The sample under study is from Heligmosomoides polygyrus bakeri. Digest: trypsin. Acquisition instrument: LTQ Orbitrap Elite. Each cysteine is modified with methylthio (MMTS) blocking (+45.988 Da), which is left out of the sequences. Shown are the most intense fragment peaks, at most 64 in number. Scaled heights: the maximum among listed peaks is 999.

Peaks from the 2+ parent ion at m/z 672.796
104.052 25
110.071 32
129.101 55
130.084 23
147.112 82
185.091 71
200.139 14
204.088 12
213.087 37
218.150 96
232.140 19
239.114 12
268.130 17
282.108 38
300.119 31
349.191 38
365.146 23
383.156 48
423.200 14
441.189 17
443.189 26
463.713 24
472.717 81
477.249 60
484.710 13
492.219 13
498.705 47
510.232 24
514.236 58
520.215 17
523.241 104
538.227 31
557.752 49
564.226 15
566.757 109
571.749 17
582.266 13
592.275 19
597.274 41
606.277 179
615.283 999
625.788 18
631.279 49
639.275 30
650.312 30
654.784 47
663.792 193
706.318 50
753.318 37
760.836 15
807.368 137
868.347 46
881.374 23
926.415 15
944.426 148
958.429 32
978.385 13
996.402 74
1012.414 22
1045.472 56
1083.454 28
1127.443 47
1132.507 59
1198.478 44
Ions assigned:
  147.112 y1
  218.150 y2
  349.191 y3
  477.249 y4
  592.275 y5
  706.318 y6
  807.368 y7
  944.426 y8
  472.717 y8(2+)
  1045.472 y9
  523.241 y9(2+)
  1132.507 y10
  566.757 y10(2+)
  615.283 y11(2+)
  213.087 b2
  300.119 b3
  538.227 b5
  639.275 b6
  753.318 b7
  868.347 b8
  996.402 b9
  498.705 b9(2+)
  1127.443 b10
  564.226 b10(2+)
  1198.478 b11
  129.101 y1-H2O
  130.084 y1-NH3
  200.139 y2-H2O
  926.415 y8-H2O
  463.713 y8-H2O(2+)
  514.236 y9-H2O(2+)
  557.752 y10-H2O(2+)
  606.277 y11-H2O(2+)
  282.108 b3-H2O
  383.156 b4-H2O
  520.215 b5-H2O
  978.385 b9-H2O
  185.091 a2
  510.232 a5
  663.792 p-H2O(2+)
  239.114 internal-TH
  423.200 internal-PSTH
  104.052 Imm-M
  110.071 Imm-H
Call: DPSTHTNDQMAK
Probability: 99%
Mods: none
Formula: C53H85N17O22S
Intensity explained: 88%
Bond coverage: 11 of 11
Taxon: Heligmosomoides polygyrus
Residues whose order the peaks leave open: none